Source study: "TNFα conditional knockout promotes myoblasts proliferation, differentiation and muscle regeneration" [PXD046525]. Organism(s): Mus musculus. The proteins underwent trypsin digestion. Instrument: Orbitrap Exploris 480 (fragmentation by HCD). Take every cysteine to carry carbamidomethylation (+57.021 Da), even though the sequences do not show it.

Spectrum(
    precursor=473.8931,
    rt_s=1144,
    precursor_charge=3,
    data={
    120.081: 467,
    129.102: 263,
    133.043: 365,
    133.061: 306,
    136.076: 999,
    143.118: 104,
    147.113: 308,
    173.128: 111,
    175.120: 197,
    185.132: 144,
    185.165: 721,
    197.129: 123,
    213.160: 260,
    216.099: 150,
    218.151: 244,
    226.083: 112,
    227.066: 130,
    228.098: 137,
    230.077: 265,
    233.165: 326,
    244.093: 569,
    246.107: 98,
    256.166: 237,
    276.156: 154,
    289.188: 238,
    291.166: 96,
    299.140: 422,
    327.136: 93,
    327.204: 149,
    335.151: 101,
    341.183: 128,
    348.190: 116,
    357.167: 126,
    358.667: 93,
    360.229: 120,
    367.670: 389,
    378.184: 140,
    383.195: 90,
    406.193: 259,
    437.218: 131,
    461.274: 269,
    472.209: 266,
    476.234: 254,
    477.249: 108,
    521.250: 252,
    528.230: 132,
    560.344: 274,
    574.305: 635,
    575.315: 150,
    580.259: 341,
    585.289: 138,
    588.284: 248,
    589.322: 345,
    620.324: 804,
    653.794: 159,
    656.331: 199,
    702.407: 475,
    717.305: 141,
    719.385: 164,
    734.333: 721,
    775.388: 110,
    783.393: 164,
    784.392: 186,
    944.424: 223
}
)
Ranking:
#1 LFSQCQAIHCR, almost certain, 99%
Modified residues: only the fixed ones; Formula: C59H94N20O17S2; Error: +1.9 ppm; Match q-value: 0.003; Protein: Leukotriene A-4 hydrolase (Lta4h, P24527); Protein positions: 132-142; Specificity: one end was not made by the enzyme; Residues the ladder does not order: none
Matched peaks: 175.120 (y1+); 335.151 (y2+); 472.209 (y3+); 585.289 (y4+); 656.331 (y5+); 784.392 (y6+); 944.424 (y7+); 580.259 (y9++); 653.794 (y10++); 348.190 (b3+); 228.098 (y3-NH3++); 528.230 (y8-NH3++); 233.165 (a2+); 120.081 (imm(F)); 133.043 (imm(C(cam)))